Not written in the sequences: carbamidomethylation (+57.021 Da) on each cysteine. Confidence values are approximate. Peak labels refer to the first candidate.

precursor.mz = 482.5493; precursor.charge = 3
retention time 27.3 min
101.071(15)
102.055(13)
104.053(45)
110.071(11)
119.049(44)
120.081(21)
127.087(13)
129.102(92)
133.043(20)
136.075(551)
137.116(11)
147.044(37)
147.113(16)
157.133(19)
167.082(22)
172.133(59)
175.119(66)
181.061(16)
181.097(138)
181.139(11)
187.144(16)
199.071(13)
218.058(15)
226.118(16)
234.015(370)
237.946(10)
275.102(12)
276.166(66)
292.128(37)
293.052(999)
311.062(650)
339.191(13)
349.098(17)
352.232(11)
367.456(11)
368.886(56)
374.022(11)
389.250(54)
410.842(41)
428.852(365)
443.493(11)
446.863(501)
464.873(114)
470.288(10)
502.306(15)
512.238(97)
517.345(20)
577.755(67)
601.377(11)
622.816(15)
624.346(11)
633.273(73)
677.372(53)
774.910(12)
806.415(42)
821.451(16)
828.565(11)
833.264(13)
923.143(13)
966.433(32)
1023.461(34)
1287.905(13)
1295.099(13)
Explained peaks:
m/z 175.119: y1
m/z 276.166: y2
m/z 389.250: y3
m/z 517.345: y4
m/z 677.372: y5
m/z 339.191: y5^2+
m/z 806.415: y6
m/z 1023.461: y8
m/z 512.238: y8^2+
m/z 577.755: y9^2+
m/z 292.128: b2
m/z 633.273: y10-NH3^2+
m/z 275.102: b2-NH3
m/z 349.098: internal-MGC
m/z 101.071: Q immonium
m/z 102.055: E immonium
m/z 104.053: M immonium
m/z 133.043: C(cam) immonium
m/z 136.075: Y immonium
Interpretation: YQMGCECKITR
Conf.: confident, 99%
Mods: only the fixed ones; Calculated mass: 1444.6261 Da; Precursor error: -0.0 ppm; Bond coverage: 8 of 10; Order not fixed by the main ion series: Y1-Q2, G4-C5

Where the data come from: Sample from Homo sapiens. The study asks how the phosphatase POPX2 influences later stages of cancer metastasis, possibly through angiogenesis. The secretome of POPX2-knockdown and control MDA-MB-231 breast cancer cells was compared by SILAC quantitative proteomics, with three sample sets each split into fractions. Recorded for this sample: strain: MDA-MB-231; material: conditioned medium (secretome); method: SILAC, Q Exactive. Digest: trypsin. Fragmented by HCD.